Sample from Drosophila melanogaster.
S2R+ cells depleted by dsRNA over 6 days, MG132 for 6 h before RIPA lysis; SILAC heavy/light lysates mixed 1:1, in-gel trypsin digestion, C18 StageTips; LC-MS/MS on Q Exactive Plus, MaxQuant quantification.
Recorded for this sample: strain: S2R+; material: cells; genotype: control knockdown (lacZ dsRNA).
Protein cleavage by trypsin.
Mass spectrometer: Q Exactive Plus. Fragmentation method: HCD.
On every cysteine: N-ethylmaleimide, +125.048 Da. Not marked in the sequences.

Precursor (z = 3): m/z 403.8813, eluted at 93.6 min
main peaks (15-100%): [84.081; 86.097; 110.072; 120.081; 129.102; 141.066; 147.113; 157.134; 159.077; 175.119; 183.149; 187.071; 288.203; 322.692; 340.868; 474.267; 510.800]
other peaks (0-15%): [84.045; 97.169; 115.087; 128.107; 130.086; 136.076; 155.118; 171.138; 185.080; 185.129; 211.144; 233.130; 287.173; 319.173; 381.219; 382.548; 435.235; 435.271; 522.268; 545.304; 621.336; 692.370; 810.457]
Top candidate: M[+15.9949]LKEFAADLR (confidence 99%)
PTMs: oxidation on M1
Elemental formula: C53H88N14O16S
Calculated mass: 1208.6223 Da
Error: -0.2 ppm
Cleavages seen: 5 of 9
Protein match: Protein purity of essence (poe, Q9VLT5)
Precursor neutral mass: 1208.622 Da
Stretches of unproven order: M1-E4, A7-D8
Annotated peaks:
86.097 → Imm-L/I
288.203 → y2
120.081 → Imm-F
84.081 → Imm-K-NH3
175.119 → y1
474.267 → y4
692.370 → y6
233.130 → a2
84.045 → Imm-E-H2O
545.304 → y5
382.548 → precursor-CH4SO+++